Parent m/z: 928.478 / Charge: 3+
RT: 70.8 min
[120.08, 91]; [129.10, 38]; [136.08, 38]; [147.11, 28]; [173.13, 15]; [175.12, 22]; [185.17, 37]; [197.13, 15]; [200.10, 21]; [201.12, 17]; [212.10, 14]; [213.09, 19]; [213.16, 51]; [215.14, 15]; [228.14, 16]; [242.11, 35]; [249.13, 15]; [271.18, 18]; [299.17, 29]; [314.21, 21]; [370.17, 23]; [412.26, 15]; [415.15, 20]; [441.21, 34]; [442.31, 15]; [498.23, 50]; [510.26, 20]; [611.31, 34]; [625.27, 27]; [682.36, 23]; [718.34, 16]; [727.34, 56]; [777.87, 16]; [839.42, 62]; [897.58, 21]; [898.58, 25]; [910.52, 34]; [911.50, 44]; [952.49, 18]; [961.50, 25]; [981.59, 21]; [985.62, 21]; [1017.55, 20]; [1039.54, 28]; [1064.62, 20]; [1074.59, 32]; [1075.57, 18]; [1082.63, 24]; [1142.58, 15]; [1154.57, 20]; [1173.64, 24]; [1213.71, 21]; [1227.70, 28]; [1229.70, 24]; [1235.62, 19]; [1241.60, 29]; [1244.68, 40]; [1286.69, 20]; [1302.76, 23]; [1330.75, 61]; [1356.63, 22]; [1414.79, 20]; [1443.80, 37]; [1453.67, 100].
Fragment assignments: y1 +K 147.11, y4 +FTD 510.26, y5 +D 625.27, y7 +TI 839.42, y8 +I 952.49, y9 +S 1039.54, y10 +D 1154.57, y11 +S 1241.60, y12 +D 1356.63, y13 +P 1453.67, y13^2 727.34, y14^2 +T 777.87, y22^2 1235.62, b2 +VL 213.16, b3 +T 314.21, b9 981.59, b10 +T 1082.63, b11 +F 1229.70, b12 +T 1330.75, y1-H2O 129.10, y13-H2O^2 718.34, b10-H2O 1064.62, a2 185.17, a12 1302.76, VT-CO internal 173.13, PV internal 197.13, VT internal 201.12, PD internal 213.09, LT internal 215.14, TF internal 249.13, PDSD internal 415.15, Imm-F 120.08
Ranked matches:
1) VLTPFRAPVTFTPDSDSITIDFTDK, confident, 99%
Molecular formula: C127H195N29O41; Share of listed intensity explained: 54%; Cleavages seen: 15 of 24; Order not shown by the fragments: V1-L2, P4-V9, T19-I20, F22-D24

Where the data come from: The proteins had been digested by trypsin. These are HCD spectra.